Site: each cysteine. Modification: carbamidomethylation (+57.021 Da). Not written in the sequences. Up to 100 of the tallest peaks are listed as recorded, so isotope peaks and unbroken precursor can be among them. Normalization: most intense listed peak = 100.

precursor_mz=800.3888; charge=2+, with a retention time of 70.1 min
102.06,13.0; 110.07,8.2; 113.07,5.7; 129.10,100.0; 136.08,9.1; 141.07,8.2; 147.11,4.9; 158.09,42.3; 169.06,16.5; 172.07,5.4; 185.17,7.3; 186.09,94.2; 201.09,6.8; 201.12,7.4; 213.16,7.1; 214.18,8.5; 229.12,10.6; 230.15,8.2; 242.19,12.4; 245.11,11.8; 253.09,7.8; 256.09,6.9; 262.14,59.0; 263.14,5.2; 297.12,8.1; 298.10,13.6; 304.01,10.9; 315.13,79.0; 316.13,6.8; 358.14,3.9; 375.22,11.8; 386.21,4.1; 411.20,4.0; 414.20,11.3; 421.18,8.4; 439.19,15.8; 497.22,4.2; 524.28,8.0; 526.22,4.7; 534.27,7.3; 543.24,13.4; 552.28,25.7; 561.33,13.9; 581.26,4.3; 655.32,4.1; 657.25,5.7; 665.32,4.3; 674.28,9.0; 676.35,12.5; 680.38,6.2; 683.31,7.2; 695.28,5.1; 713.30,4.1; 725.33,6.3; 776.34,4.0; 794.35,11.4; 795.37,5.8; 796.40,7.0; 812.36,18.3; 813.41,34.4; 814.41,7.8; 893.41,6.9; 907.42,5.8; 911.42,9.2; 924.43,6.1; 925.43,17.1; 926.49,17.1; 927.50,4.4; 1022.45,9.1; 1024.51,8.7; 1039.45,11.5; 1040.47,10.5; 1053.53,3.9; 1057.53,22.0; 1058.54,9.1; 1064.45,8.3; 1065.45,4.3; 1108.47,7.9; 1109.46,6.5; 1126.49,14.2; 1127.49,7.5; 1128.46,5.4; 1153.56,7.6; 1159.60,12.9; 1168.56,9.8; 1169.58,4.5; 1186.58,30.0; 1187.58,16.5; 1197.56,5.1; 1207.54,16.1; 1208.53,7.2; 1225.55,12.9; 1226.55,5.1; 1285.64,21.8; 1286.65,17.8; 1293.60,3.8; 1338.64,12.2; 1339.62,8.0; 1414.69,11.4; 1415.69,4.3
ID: NAEVEMIHDSVIKD
How sure: 99%
Other possibilities: none
PTMs: none
Matched intensity: 64%
Protein match: TRAP transporter, DctQ-like membrane protein (HCBAA847_1064, A0AAI8MNS4)
Position in protein: 192-205
Residues the ladder does not order: N1-A2, K13-D14
What each peak is: immonium E (102.06); immonium H (110.07); a2 (158.09); b2-NH3 (169.06); VI-CO internal (185.17); b2 (186.09); AE internal (201.09); EV-CO internal (201.12); VI internal (213.16); EV internal (229.12); IK internal (242.19); y2-NH3 (245.11); HD internal (253.09); y2 (262.14); y2 M+1 (263.14); b3-H2O (297.12); b3-NH3 (298.10); b3 (315.13); b3 M+1 (316.13); y3 (375.22); b4 (414.20); HDSV internal (439.19); b5-NH3 (526.22); b5 (543.24); y5 (561.33); b6-NH3 (657.25); b6 (674.28); y6 (676.35); y7 (813.41); y7 M+1 (814.41); b8 (924.43); y8 (926.49); y8 M+1 (927.50); b9 (1039.45); y9 (1057.53); y9 M+1 (1058.54); b10-H2O (1108.47); b10 (1126.49); y10-H2O (1168.56); y10 (1186.58); y10 M+1 (1187.58); a11 (1197.56); b11-H2O (1207.54); b11-NH3 (1208.53); b11 (1225.55); b11 M+1 (1226.55); y11 (1285.64); y11 M+1 (1286.65); b12 (1338.64); y12 (1414.69); y12 M+1 (1415.69)

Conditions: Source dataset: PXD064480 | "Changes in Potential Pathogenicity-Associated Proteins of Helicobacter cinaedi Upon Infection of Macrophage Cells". Derived from Helicobacter cinaedi CCUG 18818 = ATCC BAA-847. Sample details: strain: ATCC BAA-847. The peptides come from proteins digested with trypsin. The instrument used was Q Exactive HF.